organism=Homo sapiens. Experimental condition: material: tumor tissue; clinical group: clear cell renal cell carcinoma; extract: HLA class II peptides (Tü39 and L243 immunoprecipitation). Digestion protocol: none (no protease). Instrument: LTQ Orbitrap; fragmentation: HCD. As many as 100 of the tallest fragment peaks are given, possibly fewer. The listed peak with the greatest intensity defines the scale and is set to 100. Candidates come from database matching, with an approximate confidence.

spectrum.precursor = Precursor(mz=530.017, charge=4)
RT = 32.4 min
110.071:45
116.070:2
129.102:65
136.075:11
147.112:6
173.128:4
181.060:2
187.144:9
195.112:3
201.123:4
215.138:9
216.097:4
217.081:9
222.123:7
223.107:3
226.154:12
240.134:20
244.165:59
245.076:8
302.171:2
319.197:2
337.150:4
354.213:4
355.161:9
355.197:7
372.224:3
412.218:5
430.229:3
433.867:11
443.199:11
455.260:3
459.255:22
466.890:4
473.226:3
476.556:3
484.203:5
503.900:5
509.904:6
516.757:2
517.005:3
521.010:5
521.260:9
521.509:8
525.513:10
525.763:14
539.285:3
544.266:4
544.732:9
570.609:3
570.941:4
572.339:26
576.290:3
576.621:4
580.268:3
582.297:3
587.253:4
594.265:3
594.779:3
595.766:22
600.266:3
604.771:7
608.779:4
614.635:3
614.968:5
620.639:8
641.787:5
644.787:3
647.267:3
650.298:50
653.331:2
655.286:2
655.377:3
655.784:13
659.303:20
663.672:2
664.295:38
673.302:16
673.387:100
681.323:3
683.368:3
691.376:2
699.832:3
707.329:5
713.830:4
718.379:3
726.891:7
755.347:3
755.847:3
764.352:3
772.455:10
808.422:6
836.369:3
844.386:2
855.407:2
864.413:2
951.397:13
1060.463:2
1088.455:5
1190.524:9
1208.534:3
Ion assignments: {"110.07": "immonium H", "129.10": "y(1)-H2O", "136.08": "immonium Y", "147.11": "y(1)", "173.13": "internal VT-CO", "187.14": "internal TL-CO", "201.12": "internal VT", "215.14": "internal TL", "216.10": "internal SQ", "217.08": "internal DE-CO", "226.15": "y(2)-H2O", "240.13": "b(2)-H2O", "244.17": "y(2)", "245.08": "internal DE", "302.17": "internal TLS", "354.21": "y(3)-H2O", "355.16": "b(3)-H2O", "355.20": "y(3)-NH3", "372.22": "y(3)", "430.23": "internal TLSQ", "455.26": "y(8)++", "459.26": "y(4)", "473.23": "internal CRVN", "484.20": "b(4)-H2O", "525.51": "prec-H2O++++", "525.76": "prec-NH3++++", "539.29": "y(14)+++", "572.34": "y(5)", "582.30": "y(15)+++", "595.77": "b(10)-H2O++", "604.77": "b(10)++", "620.64": "y(16)+++", "647.27": "b(5)-H2O", "655.38": "y(6)-H2O", "664.30": "b(11)-H2O++", "673.30": "b(11)++", "673.39": "y(6)", "691.38": "y(12)++", "713.83": "b(12)-H2O++", "718.38": "y(13)-NH3++", "726.89": "y(13)++", "764.35": "b(13)-H2O++", "772.46": "y(7)", "808.42": "y(14)++", "864.41": "b(15)-H2O++", "1190.52": "b(10)-H2O", "1208.53": "b(10)"}
Shortlist:
1) EKDEYACRVNHVTLSQPK, probability 99%
Chemical formula: C90H145N27O30S; Calculated monoisotopic mass: 2116.0371 Da; Matched intensity: 68%; Bond coverage: 13 of 17; Organism: Homo sapiens